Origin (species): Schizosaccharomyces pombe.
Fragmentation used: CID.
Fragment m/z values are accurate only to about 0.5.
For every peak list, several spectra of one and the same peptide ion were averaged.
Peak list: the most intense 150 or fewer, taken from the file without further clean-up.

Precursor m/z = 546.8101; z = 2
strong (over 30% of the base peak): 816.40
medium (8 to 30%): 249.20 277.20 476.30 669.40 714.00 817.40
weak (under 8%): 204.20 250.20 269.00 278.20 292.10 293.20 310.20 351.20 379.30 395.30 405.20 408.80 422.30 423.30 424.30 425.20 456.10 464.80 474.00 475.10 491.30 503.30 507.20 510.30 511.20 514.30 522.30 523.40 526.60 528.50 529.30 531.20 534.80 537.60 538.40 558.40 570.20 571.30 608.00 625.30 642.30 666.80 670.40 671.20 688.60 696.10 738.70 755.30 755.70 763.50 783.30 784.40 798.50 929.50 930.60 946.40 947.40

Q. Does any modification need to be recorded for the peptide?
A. No modifications to list.

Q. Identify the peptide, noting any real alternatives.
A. YIFFVLYK
Reliability: very strong, 99%

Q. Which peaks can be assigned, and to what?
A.
- a2, 249.20
- b2, 277.20
- y2, 310.20
- b3, 424.30
- b3 isotope, 425.20
- y5, 669.40
- b5, 670.40
- b6, 783.30
- b6 isotope, 784.40
- y6, 816.40
- y6 isotope, 817.40
- b7, 946.40
- b7 isotope, 947.40

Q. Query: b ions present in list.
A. b2, b3, b5, b6 and b7.